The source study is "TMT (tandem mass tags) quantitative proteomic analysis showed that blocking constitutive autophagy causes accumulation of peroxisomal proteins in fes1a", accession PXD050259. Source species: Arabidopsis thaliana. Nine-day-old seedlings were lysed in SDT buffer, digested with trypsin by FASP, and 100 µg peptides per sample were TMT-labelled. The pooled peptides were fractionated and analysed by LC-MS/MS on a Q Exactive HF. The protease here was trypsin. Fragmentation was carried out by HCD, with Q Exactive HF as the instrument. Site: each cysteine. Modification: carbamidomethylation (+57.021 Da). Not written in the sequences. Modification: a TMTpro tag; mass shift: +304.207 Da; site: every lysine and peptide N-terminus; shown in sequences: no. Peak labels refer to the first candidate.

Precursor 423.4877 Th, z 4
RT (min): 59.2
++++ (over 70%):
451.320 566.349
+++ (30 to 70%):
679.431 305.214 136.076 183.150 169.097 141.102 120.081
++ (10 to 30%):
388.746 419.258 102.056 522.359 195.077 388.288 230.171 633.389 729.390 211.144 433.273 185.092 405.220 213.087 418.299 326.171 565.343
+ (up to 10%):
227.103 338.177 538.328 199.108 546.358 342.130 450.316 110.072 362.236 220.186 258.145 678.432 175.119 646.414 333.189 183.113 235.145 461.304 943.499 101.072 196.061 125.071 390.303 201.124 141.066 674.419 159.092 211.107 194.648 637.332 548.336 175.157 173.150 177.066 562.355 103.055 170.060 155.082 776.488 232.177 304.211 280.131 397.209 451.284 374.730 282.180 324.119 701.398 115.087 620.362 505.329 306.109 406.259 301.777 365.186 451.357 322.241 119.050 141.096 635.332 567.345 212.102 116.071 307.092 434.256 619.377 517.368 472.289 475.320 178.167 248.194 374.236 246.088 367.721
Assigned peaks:
451.32 → y1 +K
522.36 → y2 +A
374.73 → y4++ +PE
362.24 → b1 +G
419.26 → b2 +G
729.39 → b4 +FY
505.33 → y2-NH3
633.39 → y3-H2O
538.33 → a3
701.40 → a4
324.12 → int(DPE-H2O)
342.13 → int(DPE)
102.06 → immonium E
120.08 → immonium F
136.08 → immonium Y
305.21 → cleaved tag
Possible identities:
1) GGFYVDPEAK: firm, 99%
Mods: only the fixed ones
Formula: C66[13C]14H121N13[15N]4O22
Calculated mass: 1689.9223 Da
Precursor error: -0.4 ppm
Cleavages seen: 6 of 9
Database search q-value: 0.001
Observed mass: 1689.922 Da